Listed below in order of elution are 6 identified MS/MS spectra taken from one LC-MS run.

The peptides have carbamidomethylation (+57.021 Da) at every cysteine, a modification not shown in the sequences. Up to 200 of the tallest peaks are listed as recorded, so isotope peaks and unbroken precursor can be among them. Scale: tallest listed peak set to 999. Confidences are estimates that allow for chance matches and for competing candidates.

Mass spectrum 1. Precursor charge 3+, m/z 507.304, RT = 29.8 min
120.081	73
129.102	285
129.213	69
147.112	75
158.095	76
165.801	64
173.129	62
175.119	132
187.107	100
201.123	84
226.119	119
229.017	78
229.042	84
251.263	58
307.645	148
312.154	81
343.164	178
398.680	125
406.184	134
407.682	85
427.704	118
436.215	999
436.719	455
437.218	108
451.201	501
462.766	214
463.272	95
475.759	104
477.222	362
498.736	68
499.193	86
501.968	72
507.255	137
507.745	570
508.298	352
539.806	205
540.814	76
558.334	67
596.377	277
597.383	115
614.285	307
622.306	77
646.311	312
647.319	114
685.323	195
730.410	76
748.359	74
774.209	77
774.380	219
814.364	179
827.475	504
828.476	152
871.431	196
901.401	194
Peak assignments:
y1-H2O	129.102
y1	147.112
y9(2+)	462.766
y9(2+) iso1	463.272
y11(2+)	539.806
b6	596.377
b6 iso1	597.383
y7	730.410
y8	827.475
y8 iso1	828.476
Peptide: KTLVPGPPGSSRPVK
Chance of being right: 90%
Other candidates: -

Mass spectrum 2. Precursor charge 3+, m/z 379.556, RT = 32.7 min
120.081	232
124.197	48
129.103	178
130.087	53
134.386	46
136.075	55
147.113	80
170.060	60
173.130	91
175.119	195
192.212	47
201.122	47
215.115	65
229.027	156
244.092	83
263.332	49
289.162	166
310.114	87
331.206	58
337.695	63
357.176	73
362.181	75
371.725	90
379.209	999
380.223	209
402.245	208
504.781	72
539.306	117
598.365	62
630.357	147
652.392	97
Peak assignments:
y1	175.119
y2-NH3	215.115
y3	289.162
int NEL	357.176
y4	402.245
y9(2+)	504.781
y5	539.306
b5	598.365
y6	652.392
Peptide: KNELLHLGGR
Chance of being right: 99%
Other candidates: -

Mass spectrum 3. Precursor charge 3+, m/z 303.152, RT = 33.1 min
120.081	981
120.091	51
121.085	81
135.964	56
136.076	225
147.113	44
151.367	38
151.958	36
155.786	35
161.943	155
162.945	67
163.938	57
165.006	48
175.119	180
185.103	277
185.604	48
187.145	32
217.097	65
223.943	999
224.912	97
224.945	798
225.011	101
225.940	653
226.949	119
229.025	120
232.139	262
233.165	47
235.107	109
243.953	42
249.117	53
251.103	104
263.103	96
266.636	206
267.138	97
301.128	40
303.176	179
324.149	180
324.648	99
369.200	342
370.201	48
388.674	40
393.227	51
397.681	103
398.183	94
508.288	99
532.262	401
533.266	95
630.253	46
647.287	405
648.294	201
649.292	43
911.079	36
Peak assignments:
F immonium	120.081
F immonium iso1	121.085
Y immonium	136.076
y1	175.119
y3(2+)	185.103
y3(2+) iso1	185.604
y2	232.139
a2	233.165
int FD-CO	235.107
int FD	263.103
y4(2+)	266.636
y4(2+) iso1	267.138
int YH	301.128
y5(2+)	324.149
y5(2+) iso1	324.648
y3	369.200
y3 iso1	370.201
y6-H2O(2+)	388.674
y6(2+)	397.681
y6(2+) iso1	398.183
y4	532.262
y4 iso1	533.266
y5-NH3	630.253
y5	647.287
y5 iso1	648.294
y5 iso2	649.292
Peptide: LFDYHGR
Chance of being right: 99%
Other candidates: -

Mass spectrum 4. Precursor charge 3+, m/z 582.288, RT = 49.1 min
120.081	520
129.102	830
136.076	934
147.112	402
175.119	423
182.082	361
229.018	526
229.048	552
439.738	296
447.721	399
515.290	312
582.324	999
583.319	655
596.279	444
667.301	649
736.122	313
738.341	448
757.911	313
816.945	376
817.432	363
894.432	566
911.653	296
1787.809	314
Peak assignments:
Y immonium	136.076
y1	175.119
b8(2+)	447.721
y5	667.301
y6	738.341
b8	894.432
Peptide: KHEAIEADIAAYEER
Chance of being right: 90%
Other candidates: -

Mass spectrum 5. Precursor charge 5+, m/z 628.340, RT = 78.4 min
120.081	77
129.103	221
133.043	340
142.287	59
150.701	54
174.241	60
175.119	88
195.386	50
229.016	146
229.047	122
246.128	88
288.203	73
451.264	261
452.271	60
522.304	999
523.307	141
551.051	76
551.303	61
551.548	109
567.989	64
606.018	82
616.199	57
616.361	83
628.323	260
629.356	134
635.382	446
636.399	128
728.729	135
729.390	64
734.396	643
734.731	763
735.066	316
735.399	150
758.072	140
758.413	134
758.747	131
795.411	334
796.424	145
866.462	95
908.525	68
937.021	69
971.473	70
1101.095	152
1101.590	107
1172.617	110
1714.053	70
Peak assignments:
C(cam) immonium	133.043
y1	175.119
y2	288.203
y3	451.264
y3 iso1	452.271
y4	522.304
y4 iso1	523.307
b15(3+)	567.989
b11(2+)	616.361
y5	635.382
b20(3+)	734.396
b20(3+) iso1	734.731
b20(3+) iso2	735.066
b20(3+) iso3	735.399
b21(3+)	758.072
b21(3+) iso1	758.413
b21(3+) iso2	758.747
y6	795.411
y7	866.462
b20(2+)	1101.095
b20(2+) iso1	1101.590
Peptide: SNKPIHTIILNPHVHLVGDDAACIAYIR
Chance of being right: 90%
Other candidates: -

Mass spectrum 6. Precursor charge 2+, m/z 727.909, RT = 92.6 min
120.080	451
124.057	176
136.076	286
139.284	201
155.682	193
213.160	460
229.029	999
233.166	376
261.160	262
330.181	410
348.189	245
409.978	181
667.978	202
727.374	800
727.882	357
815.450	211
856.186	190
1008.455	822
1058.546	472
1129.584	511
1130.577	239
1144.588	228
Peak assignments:
b2	213.160
y7	815.450
y10	1058.546
y11	1129.584
Peptide: VLLAGADVNLAWGR
Chance of being right: 90%
Other candidates: -

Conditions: Biological source: Homo sapiens. Experimental condition: material: frontal cortex; clinical group: Alzheimer's disease. The proteins were cleaved with trypsin. Instrument = Orbitrap Eclipse; fragmentation = HCD.